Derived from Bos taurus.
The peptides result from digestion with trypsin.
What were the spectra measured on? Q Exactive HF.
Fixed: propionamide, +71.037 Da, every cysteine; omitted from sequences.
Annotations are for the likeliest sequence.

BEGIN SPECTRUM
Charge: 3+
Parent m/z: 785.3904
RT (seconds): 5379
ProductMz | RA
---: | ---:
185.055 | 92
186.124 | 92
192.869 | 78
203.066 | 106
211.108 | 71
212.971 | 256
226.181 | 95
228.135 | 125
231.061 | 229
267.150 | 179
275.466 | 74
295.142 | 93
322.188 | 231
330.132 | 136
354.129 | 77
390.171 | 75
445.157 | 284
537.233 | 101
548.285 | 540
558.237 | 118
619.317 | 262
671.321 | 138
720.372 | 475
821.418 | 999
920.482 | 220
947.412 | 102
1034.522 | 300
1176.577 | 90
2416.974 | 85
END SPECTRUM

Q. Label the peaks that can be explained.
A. 203.066 a2; 228.135 LN internal; 231.061 b2; 322.188 y2; 330.132 b3; 390.171 LM(ox)E internal; 445.157 b4; 548.285 y4; 558.237 b5; 619.317 y5; 671.321 b6; 720.372 y6; 821.418 y7; 920.482 y8; 947.412 b8; 1034.522 y9

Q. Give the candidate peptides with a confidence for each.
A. DDVDILM(ox)EFLLNVTTAPEFR, confident, 99%